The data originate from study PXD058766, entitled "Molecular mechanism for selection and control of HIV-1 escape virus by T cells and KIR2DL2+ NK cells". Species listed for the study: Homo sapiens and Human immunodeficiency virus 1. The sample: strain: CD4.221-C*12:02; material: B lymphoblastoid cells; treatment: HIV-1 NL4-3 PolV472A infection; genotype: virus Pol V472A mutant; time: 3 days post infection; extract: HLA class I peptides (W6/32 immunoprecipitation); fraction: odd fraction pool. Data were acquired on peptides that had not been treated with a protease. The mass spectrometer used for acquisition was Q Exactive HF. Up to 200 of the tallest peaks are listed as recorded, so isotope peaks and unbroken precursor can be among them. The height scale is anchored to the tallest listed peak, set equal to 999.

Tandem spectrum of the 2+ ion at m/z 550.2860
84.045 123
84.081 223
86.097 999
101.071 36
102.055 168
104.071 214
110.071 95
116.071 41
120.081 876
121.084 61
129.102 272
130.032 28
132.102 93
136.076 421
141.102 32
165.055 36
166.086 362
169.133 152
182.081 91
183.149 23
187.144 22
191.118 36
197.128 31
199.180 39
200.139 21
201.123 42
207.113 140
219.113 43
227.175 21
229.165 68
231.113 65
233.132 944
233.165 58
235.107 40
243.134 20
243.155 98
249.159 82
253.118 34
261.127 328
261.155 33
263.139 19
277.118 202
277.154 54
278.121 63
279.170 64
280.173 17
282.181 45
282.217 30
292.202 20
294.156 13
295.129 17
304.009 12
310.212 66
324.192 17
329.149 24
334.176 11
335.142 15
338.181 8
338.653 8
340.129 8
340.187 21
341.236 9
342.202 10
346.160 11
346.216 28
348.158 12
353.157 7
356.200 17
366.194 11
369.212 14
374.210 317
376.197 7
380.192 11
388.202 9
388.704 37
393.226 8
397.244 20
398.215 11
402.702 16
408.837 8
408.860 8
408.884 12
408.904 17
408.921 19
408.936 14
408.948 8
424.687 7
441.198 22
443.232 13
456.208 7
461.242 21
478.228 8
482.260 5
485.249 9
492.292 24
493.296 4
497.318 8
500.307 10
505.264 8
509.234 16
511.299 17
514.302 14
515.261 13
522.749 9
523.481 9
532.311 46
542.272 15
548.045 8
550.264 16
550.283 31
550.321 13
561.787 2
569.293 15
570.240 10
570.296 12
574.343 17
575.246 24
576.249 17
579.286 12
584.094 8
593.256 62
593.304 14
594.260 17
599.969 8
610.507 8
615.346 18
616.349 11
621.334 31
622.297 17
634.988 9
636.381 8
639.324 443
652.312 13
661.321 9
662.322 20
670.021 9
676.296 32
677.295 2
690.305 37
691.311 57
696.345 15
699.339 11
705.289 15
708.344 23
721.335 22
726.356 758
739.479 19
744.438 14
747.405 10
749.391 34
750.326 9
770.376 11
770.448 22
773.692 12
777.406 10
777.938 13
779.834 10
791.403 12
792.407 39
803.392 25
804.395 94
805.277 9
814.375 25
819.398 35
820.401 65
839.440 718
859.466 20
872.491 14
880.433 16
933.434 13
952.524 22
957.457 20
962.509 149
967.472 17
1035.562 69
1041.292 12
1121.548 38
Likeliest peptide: M[Oxidation]IISPGRYF
Posterior probability: 99%
Not ruled out: -
Modified residues: oxidation on M1 | Calculated mass: 1098.5532 Da | Backbone bonds with an ion: 8 of 8 | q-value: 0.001 | Organism: Homo sapiens | Order taken from the database: none
Annotation: 86.097 -> imm L/I, 120.081 -> imm F, 121.084 -> imm F 13C, 136.076 -> imm Y, 166.086 -> y1, 197.128 -> b2-CH4SO, 199.180 -> int(II-CO), 201.123 -> int(IS), 227.175 -> int(II), 233.132 -> a2, 261.127 -> b2, 310.212 -> b3-CH4SO, 329.149 -> y2, 346.216 -> a3, 356.200 -> b3-H2O, 374.210 -> b3, 397.244 -> b4-CH4SO, 398.215 -> int(SPGR), 443.232 -> b4-H2O, 461.242 -> b4, 485.249 -> y3, 542.272 -> y4, 550.283 -> precursor++, 622.297 -> y5-NH3, 639.324 -> y5, 708.344 -> y6-H2O, 726.356 -> y6, 839.440 -> y7, 952.524 -> y8
Likely also present: YAKDDPLEF, 2+, precursor 549.26. Ions: 235.107 -> b2, 295.129 -> y2, 478.228 -> b4, 505.264 -> y4, 593.256 -> b5, 690.305 -> b6, 803.392 -> b7